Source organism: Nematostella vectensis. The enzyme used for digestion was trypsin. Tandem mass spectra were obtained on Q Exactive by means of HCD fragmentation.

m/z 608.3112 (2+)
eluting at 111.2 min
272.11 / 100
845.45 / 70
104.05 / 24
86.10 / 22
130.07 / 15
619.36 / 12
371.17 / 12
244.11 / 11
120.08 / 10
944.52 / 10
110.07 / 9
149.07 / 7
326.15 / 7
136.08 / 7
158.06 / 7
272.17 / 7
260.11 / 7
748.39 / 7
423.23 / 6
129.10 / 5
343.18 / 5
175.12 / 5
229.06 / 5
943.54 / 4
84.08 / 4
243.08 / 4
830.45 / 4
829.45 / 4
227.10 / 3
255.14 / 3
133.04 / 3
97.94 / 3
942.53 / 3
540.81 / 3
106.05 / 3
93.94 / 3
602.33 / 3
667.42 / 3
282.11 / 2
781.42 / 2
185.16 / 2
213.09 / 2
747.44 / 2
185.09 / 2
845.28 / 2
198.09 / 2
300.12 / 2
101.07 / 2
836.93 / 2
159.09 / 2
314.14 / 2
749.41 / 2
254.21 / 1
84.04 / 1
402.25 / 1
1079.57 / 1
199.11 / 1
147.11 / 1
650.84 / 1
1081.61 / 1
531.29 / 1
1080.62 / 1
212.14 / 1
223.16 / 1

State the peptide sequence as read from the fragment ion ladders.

The precursor at m/z 608.3112, charge 2+, has a neutral mass of 1214.608 Da.

y series (read from the C-terminus; start 19.018, water plus a proton):
y1 175.12: +156.10 = R
y2 272.17: +97.05 = P
y ion 619.36: +347.19 = an open gap
y ion 748.39: +129.03 = E
y ion 845.45: +97.06 = P
y ion 944.52: +99.07 = V
From the last y ion to the intact peptide (MH+): 271.10 = an open gap

b fragments, read from the N-terminus, starting with one proton (1.007):
b1 158.06: +157.05 = M with the terminal +26.02
b2 272.11: +114.05 = N
b3 371.17: +99.06 = V

What the steps support is [Delta:H(2)C(2)]-MNVPE[gap 347.19]PR; they leave the rest open.

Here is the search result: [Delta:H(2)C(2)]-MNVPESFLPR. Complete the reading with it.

Gap 347.19 -> SFL (347.185)
Its calculated mass is 1214.612 Da, and the precursor gives 1214.608.

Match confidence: 0.90
Peak labels:
| m/z | ion |
|---|---|
| 175.12 | y1 +R |
| 272.17 | y2 +P |
| 619.36 | y5 +SFL |
| 748.39 | y6 +E |
| 845.45 | y7 +P |
| 423.23 | y7^2 |
| 944.52 | y8 +V |
| 158.06 | b1 +[Delta:H(2)C(2)]-M |
| 272.11 | b2 +N |
| 371.17 | b3 +V |
| 255.14 | y2-NH3 |
| 602.33 | y5-NH3 |
| 130.07 | a1 |
| 244.11 | a2 |
| 343.18 | a3 |
| 199.11 | internal PE-CO |
| 227.10 | internal PE |
| 314.14 | internal PES |
| 84.04 | immonium E-H2O |
| 86.10 | immonium L/I |
| 104.05 | immonium M |
| 120.08 | immonium F |